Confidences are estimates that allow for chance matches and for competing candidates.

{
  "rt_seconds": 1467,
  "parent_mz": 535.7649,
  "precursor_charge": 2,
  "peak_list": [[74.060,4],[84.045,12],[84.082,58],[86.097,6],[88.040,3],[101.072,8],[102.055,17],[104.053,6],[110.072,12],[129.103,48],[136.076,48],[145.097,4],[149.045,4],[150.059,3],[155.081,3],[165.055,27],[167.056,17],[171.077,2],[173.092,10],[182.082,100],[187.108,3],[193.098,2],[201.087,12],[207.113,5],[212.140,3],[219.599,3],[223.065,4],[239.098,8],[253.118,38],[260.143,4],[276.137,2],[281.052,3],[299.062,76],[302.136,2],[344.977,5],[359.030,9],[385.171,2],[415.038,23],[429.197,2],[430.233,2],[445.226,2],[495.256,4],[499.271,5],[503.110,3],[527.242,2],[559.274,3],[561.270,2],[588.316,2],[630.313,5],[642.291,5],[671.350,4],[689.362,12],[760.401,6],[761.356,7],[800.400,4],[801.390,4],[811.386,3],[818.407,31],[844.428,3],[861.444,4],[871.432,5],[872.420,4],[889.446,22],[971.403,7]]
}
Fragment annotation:
182.082	y(1)
253.118	y(2)
811.386	y(7)
260.143	b(2)
689.362	b(6)
818.407	b(7)
889.446	b(8)
445.226	b(8)++
499.271	b(4)-H2O
671.350	b(6)-H2O
800.400	b(7)-H2O
801.390	b(7)-NH3
871.432	b(8)-H2O
872.420	b(8)-NH3
302.136	int(ETA)
430.233	int(KETA)
74.060	Imm-T
84.045	Imm-E-H2O
84.082	Imm-K-NH3
102.055	Imm-E
104.053	Imm-M
136.076	Imm-Y
Best match: KMKETAEAY
Match probability: 0.98
Stretches of unproven order: K1-M2, K3-A6

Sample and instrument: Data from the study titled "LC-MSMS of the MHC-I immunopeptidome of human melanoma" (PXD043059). The sample comes from Homo sapiens. The sample: extract: MHC class I immunoprecipitated peptides. Proteolytic digestion was not part of the sample preparation. The instrument in this experiment was orbitrap.